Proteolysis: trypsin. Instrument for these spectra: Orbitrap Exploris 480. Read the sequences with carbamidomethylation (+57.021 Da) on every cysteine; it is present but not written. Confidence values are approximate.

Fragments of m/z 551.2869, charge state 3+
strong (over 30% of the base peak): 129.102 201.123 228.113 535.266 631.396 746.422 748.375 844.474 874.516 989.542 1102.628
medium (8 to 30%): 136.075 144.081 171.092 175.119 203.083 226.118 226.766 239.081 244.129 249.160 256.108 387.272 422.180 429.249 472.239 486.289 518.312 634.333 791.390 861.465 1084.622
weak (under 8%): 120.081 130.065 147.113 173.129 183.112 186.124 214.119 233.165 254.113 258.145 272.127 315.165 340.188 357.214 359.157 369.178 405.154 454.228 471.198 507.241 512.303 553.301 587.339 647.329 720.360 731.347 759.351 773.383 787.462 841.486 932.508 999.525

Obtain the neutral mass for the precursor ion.
Evaluating 3 × (m/z − 1.00728) gives 1650.839 Da.

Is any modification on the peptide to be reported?
No, none to report.

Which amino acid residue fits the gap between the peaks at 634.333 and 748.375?
The residue matching the gap of 114.042 is asparagine (N), residue mass 114.043.

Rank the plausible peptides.
IYETVNALNVICRS (confidence 0.99)

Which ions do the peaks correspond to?
- immonium Y, 136.075
- y3-NH3++, 203.083
- a2+, 249.160
- y3-NH3+, 405.154
- y3+, 422.180
- b4+, 507.241
- y4+, 535.266
- y5+, 634.333
- b6+, 720.360
- y6-NH3+, 731.347
- y6+, 748.375
- b7-H2O+, 773.383
- b7+, 791.390
- y7+, 861.465
- y8+, 932.508

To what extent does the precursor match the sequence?
Using the theoretical m/z of 551.2873, one obtains an error of -0.6 ppm.

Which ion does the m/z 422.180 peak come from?
Ion y3+ is the peak at m/z 422.180: the last 3 residues (CRS), charge 1+.

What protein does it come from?
BATXSVMPII8 (A0A1L8D698, Bothrops atrox), residues 221 to 234; number of other genes with the same peptide: 2.